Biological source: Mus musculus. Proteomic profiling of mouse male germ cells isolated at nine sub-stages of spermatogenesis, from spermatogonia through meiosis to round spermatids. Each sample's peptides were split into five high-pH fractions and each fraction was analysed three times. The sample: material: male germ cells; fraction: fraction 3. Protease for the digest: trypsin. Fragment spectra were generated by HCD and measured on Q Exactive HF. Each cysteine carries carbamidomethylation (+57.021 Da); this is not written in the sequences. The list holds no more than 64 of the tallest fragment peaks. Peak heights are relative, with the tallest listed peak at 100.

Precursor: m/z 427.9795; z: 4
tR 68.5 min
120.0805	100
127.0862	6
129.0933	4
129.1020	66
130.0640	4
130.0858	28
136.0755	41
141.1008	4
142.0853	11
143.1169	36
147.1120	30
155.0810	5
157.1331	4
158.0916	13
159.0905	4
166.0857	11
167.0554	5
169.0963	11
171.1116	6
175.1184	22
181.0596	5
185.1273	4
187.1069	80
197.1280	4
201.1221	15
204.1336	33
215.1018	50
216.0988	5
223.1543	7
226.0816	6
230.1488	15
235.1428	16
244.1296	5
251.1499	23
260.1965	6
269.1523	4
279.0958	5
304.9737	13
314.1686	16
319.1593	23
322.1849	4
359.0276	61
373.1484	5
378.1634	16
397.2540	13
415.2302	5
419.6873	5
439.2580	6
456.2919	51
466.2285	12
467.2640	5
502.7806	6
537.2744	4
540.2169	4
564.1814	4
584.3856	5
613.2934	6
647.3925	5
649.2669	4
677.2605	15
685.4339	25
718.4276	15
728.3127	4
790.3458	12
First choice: DVVYDIASQAHLHLK
P(correct): 99%
Modified residues: none
Chemical formula: C77H121N21O23
Theoretical neutral mass: 1707.8944 Da
Error: -3.2 ppm
Bonds covered: 9 of 14
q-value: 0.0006
Measured neutral mass: 1707.889 Da
Stretches of unproven order: D1-V2, Y4-I6, S8-Q9, H11-L12
Fragment ions:
  147.1120 y1
  260.1965 y2
  397.2540 y3
  647.3925 y5
  718.4276 y6
  467.2640 y8++
  502.7806 y9++
  215.1018 b2
  314.1686 b3
  129.1020 y1-H2O
  130.0858 y1-NH3
  415.2302 y7-NH3++
  187.1069 a2
  322.1849 internal-AHL
  378.1634 internal-VYD
  136.0755 Y immonium